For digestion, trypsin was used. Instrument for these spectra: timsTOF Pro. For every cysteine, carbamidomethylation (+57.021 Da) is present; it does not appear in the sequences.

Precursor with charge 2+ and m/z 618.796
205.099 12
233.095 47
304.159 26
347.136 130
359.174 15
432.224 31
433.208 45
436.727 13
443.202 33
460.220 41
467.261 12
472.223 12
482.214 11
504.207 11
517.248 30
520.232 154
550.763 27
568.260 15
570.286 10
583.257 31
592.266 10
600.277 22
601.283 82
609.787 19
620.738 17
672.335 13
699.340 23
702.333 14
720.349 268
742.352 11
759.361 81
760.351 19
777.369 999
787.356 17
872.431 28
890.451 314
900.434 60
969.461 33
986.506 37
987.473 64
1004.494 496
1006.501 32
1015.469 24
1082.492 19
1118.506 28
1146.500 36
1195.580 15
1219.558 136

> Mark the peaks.
  304.159 y2
  520.232 y4
  720.349 y6
  777.369 y7
  890.451 y8
  1004.494 y9
  233.095 b2
  347.136 b3
  460.220 b4
  702.333 y6-H2O
  759.361 y7-H2O
  760.351 y7-NH3
  436.727 y8-H2O++
  987.473 y9-NH3
  1118.506 y10-NH3
  600.277 b6-H2O
  699.340 b7-H2O
  787.356 b8-NH3
  205.099 a2
  432.224 a4
  609.787 precursor-H2O++
  359.174 int. MNL

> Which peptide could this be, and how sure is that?
TMNLGTVSEER (very high)

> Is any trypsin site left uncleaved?
There are none.

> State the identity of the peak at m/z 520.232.
The peak at m/z 520.232 comes from y4, that is, the last 4 residues (SEER), charge 1+.

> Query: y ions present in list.
y2, y4, y6, y7, y8 and y9.